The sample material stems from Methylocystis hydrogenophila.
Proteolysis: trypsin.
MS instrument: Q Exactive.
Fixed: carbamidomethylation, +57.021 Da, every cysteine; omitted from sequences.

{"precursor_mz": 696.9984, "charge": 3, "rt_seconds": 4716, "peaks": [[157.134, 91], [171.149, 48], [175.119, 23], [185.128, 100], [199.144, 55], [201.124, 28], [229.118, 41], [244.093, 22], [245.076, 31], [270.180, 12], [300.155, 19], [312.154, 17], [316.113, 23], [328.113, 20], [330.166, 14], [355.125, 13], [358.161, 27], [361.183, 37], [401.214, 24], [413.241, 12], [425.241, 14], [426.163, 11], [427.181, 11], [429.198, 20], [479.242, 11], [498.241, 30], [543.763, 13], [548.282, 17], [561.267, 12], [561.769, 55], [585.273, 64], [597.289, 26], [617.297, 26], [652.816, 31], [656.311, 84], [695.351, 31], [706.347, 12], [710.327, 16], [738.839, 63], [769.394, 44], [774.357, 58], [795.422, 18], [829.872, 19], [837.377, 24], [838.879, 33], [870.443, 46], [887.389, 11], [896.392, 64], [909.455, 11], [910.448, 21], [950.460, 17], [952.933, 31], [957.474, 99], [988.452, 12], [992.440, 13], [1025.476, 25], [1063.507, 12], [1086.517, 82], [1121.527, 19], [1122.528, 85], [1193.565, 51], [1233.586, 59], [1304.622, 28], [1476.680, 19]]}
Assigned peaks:
m/z 175.119: y1
m/z 361.183: y3
m/z 498.241: y4
m/z 585.273: y5
m/z 656.311: y6
m/z 769.394: y7
m/z 870.443: y8
m/z 957.474: y9
m/z 479.242: y9²⁺
m/z 1086.517: y10
m/z 543.763: y10²⁺
m/z 1233.586: y11
m/z 617.297: y11²⁺
m/z 1304.622: y12
m/z 652.816: y12²⁺
m/z 710.327: y13²⁺
m/z 1476.680: y14
m/z 738.839: y14²⁺
m/z 774.357: y15²⁺
m/z 838.879: y16²⁺
m/z 896.392: y17²⁺
m/z 952.933: y18²⁺
m/z 988.452: y19²⁺
m/z 185.128: b2
m/z 413.241: b4
m/z 829.872: y16-H2O²⁺
m/z 887.389: y17-H2O²⁺
m/z 157.134: a2
m/z 201.124: int LD-CO
m/z 229.118: int LD
m/z 244.093: int AGD
m/z 245.076: int DE
m/z 300.155: int ALD
m/z 316.113: int DEA
m/z 358.161: int LDE
m/z 429.198: int ALDE
Putative peptide: LALDEAGDAFESTLASHGER, 99%
Modifications: none
Calculated mass: 2087.9760 Da
Intensity explained: 67%
Observed mass: 2087.973 Da
Order not fixed by the main ion series: G18-E19